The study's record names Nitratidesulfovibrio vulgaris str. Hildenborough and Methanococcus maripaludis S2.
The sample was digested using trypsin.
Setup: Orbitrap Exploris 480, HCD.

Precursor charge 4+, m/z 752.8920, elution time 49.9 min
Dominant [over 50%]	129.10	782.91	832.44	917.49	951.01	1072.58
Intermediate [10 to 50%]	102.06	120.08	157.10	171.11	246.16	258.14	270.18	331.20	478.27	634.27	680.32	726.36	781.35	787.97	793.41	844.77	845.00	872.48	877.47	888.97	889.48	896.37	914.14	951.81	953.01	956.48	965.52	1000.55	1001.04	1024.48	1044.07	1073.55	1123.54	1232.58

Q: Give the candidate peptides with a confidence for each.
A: GVIDKNGFGSEAGIVLNTLVKDFGSEDAR - 99%

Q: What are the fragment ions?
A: 102.06: imm E, 120.08: imm F, 129.10: a2, 157.10: b2, 246.16: y2, 270.18: b3, 634.27: y6, 726.36: y13++, 781.35: y7, 782.91: y14++, 832.44: y15++, 888.97: y16++, 889.48: y16++ isotope, 896.37: y8, 917.49: y17++, 953.01: y18++, 1024.48: y9, 1123.54: y10, 1232.58: b13
Another precursor seems to contribute: IGSVFSQVIEKLYLSDFPSK/3 at m/z 753.08, with 171.11: b2, 258.14: b3, 331.20: y3, 478.27: y4, 680.32: y6, 793.41: y7